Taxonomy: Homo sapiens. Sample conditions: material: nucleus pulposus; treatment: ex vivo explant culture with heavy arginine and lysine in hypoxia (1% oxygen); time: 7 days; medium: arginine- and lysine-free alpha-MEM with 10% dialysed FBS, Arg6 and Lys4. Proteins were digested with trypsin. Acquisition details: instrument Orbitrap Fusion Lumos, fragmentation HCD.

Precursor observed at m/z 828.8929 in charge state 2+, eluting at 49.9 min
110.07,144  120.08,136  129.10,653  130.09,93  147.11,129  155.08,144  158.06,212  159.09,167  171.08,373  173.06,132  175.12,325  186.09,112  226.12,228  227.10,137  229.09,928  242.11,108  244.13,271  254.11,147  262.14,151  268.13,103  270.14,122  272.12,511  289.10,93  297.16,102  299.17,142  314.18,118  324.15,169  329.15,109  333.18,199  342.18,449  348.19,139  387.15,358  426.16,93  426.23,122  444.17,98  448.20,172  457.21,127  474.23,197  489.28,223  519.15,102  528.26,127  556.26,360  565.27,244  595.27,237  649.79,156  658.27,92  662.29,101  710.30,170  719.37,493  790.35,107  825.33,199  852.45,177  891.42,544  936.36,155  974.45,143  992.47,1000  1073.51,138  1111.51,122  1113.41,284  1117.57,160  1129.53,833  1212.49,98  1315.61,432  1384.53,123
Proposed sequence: [Carbamyl]-NALWHTGDTESQVR
Posterior probability: 0.90
Molecular formula: C69H105N23O25
Precursor error: +3.6 ppm
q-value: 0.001
Species: Homo sapiens
Neutral mass: 1655.771 Da
Residues the ladder does not order: G7-D8, T9-E10, S11-V13
Peak annotations: 992.47 -> y9, 229.09 -> b2, 1129.53 -> y10, 891.42 -> y8, 719.37 -> y6, 342.18 -> b3, 1315.61 -> y11, 556.26 -> y10-H2O^2, 175.12 -> y1, 565.27 -> y10^2, 489.28 -> y4, 158.06 -> b1, 324.15 -> WH internal, 159.09 -> W immonium, 649.79 -> y11-NH3^2, 110.07 -> H immonium, 974.45 -> y9-H2O, 173.06 -> GD internal, 528.26 -> b4, 1111.51 -> y10-H2O, 314.18 -> a3